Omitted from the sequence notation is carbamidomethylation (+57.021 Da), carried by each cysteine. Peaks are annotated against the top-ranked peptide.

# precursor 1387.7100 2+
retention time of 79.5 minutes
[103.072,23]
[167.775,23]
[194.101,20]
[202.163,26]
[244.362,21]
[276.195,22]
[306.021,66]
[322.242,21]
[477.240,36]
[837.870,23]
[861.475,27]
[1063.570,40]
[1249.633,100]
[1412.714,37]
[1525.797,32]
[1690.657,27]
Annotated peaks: y4+ at 477.240, y8+ at 861.475, y10+ +TT at 1063.570, y12+ +YW at 1412.714, y13+ +L at 1525.797
Assignment: FSLDDLLTNVMLYWTTGTIISSQR (prob. 0.60)

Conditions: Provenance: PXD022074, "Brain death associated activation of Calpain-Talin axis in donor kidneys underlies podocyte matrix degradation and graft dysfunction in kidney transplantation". This sample is of Homo sapiens origin. Sample details: run type: fraction series; material: kidney cortex biopsy, pooled; fraction: gel slice 14. The protein sample was treated with trypsin for digestion. What were the spectra measured on? Q Exactive HF.